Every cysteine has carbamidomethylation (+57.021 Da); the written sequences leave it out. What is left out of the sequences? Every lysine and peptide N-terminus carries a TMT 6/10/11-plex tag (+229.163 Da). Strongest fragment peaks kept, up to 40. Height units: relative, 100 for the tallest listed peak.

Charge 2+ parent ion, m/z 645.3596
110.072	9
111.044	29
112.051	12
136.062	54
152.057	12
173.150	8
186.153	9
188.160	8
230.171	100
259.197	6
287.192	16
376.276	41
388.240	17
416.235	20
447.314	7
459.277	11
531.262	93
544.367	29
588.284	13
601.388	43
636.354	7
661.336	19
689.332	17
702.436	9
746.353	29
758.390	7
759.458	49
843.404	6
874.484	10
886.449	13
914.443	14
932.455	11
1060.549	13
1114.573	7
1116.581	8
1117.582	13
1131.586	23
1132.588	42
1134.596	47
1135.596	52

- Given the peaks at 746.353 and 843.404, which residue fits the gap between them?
  They sit 97.051 apart, and that matches proline (P) (residue mass 97.053).

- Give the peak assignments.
  * 230.17 = intact tag
* 259.20 = a1
* 287.19 = b1
* 376.28 = y1
* 388.24 = a2
* 416.24 = b2
* 447.31 = y2
* 531.26 = b3
* 544.37 = y3
* 588.28 = b4
* 601.39 = y4
* 636.35 = prec-H2O^2
* 661.34 = a5
* 689.33 = b5
* 702.44 = y5
* 746.35 = b6
* 759.46 = y6
* 843.40 = b7
* 874.48 = y7
* 886.45 = a8
* 914.44 = b8

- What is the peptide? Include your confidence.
  GEN[+0.9840]GTGPAK (very high)

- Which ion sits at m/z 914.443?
  The m/z 914.443 peak is b8, meaning the first 8 residues (GENGTGPA), charge 1+.

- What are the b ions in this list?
  b1, b2, b3, b4, b5, b6, b7 and b8.